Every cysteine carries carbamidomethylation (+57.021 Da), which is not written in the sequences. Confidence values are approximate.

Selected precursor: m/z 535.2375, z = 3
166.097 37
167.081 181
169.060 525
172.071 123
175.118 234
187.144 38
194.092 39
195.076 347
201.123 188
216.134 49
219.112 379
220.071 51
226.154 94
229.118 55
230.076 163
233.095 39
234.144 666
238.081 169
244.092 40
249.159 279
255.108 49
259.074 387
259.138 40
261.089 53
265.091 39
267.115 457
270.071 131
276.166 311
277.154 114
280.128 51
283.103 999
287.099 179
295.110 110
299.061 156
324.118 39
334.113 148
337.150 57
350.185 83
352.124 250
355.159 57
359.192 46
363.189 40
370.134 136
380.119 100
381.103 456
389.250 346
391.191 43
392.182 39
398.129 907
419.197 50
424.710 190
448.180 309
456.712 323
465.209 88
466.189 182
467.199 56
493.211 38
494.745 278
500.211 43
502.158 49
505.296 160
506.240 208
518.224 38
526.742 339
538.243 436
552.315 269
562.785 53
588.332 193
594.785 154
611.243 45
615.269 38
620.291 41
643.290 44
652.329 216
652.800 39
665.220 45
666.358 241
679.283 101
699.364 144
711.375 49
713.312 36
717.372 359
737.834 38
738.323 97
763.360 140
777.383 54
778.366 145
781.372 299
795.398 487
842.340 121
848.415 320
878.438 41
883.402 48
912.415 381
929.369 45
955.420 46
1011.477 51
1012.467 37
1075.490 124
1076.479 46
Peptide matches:
- EGNDLYMEM[+15.9949]KE[+14.0157]SK [fair]
- EGNDLYMEM[+15.9949]K[+14.0157]ESK [speculative]
Precursor neutral mass: 1602.691 Da
Annotation (first sequence):
b3-H2O	283.103
b4-H2O	398.129
y2	234.144
b2-H2O	169.060
y8^2+	538.243
y7	912.415
y6-CH4SO	717.372
y7^2+	456.712
y7-CH4SO	848.415
y6	781.372
y5	652.329
y8-CH4SO^2+	506.240
y5-CH4SO	588.332
y7-CH4SO^2+	424.710
internal GND	287.099
y4	505.296
y9^2+	594.785
y6-H2O	763.360
y8	1075.490
y9-CH4SO^2+	562.785
y8-CH4SO	1011.477
internal M[+15.9949]KE[+14.0157]	419.197
y2-H2O	216.134
y3-H2O	359.192
y10-H2O^2+	643.290
y6^2+	391.191
internal DLY	392.182
y12^2+	737.834

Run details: Protein cleavage by trypsin. Measurements were performed with Q Exactive as the instrument.